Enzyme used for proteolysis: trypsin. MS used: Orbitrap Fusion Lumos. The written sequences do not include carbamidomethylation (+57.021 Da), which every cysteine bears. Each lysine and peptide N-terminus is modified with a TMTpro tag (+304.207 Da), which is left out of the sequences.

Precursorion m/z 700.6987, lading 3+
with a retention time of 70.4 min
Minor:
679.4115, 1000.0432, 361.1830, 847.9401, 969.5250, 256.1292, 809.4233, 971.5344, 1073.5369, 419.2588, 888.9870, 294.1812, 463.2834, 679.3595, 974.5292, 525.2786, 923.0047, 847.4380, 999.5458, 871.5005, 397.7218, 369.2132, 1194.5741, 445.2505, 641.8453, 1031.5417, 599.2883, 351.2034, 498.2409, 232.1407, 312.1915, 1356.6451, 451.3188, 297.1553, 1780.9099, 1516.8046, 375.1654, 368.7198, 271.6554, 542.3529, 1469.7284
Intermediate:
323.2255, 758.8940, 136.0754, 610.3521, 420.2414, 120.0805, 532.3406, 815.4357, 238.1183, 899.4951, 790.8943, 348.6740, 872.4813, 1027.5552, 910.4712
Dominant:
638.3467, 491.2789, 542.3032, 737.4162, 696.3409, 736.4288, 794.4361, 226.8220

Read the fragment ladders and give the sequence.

The 3+ precursor at m/z 700.6987 corresponds to a neutral mass of 2099.074 Da.

Here is the y series, read from the C-terminus and starting from water plus a proton (19.018):
y2 232.1407: +213.1229 = perhaps G + R, or N + V (order unknown)
y3 361.1830: +129.0423 = maybe E
y4 498.2409: +137.0579 = H
y5 599.2883: +101.0474 = T
y6 696.3409: +97.0526 = P
y7 809.4233: +113.0824 = L/I
y8 910.4712: +101.0479 = T
y9 1073.5369: +163.0657 = Y
Intact peptide (MH+) less the final y ion: 1026.54 = a gap of unknown composition

b series read N-terminus first; origin at a proton (1.007):
b1 419.2588: +418.2515 = N with the terminal +304.21
b2 532.3406: +113.0818 = L/I
b3 679.4115: +147.0709 = F
b4 736.4288: +57.0173 = G
b5 899.4951: +163.0663 = Y
b6 1027.5552: +128.0601 = Q

Combined: NLFGYQYTLPTH[gap 129.0423][gap 213.1229]. These steps give only the mass of each gap. L is written for L/I.

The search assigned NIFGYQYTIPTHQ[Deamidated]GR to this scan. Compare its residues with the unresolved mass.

The gap of 129.0423 is Q[Deamidated], calculated 129.043.
The gap of 213.1229 is GR, calculated 213.123.
Calculated mass 2099.076 Da; observed 2099.074 Da.

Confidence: 0.99
Interpreted peaks: 120.0805 imm F | 136.0754 imm Y | 232.1407 y2 | 294.1812 internal-TIP-H2O | 312.1915 internal-TIP | 348.6740 y6++ | 361.1830 y3 | 419.2588 b1 | 498.2409 y4 | 532.3406 b2 | 599.2883 y5 | 679.4115 b3 | 696.3409 y6 | 736.4288 b4 | 809.4233 y7 | 871.5005 a5 | 899.4951 b5 | 910.4712 y8 | 1027.5552 b6 | 1073.5369 y9